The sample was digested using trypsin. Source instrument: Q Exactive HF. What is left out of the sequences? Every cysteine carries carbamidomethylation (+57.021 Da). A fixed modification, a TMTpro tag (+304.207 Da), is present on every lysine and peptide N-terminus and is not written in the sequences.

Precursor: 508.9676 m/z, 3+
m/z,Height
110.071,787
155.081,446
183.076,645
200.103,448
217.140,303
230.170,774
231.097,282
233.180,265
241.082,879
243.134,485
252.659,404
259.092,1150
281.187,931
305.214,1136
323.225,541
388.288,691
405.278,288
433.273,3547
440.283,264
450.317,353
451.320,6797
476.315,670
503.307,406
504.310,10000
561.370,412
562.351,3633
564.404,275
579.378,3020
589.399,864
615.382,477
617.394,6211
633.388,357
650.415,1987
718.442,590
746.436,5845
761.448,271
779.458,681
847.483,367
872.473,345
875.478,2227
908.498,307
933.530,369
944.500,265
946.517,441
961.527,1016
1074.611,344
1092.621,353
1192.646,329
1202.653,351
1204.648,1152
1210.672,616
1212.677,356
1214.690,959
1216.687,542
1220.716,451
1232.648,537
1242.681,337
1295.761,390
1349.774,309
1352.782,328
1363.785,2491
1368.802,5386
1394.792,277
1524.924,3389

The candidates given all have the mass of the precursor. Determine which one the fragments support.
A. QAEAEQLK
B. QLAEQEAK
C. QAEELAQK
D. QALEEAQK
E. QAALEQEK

The answer is QALEEAQK, option D.

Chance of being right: 0.99
Matched peaks: 451.320 is y1, 579.378 is y2, 650.415 is y3, 779.458 is y4, 908.498 is y5, 1092.621 is y7, 433.273 is b1, 504.310 is b2, 617.394 is b3, 746.436 is b4, 875.478 is b5, 946.517 is b6, 561.370 is y2-18, 562.351 is y2-17, 633.388 is y3-17, 761.448 is y4-18, 1074.611 is y7-18, 405.278 is a1, 476.315 is a2, 589.399 is a3, 718.442 is a4, 847.483 is a5, 200.103 is int(AQ), 231.097 is int(EE-28), 241.082 is int(EE-18), 243.134 is int(LE), 259.092 is int(EE), 305.214 is tag ion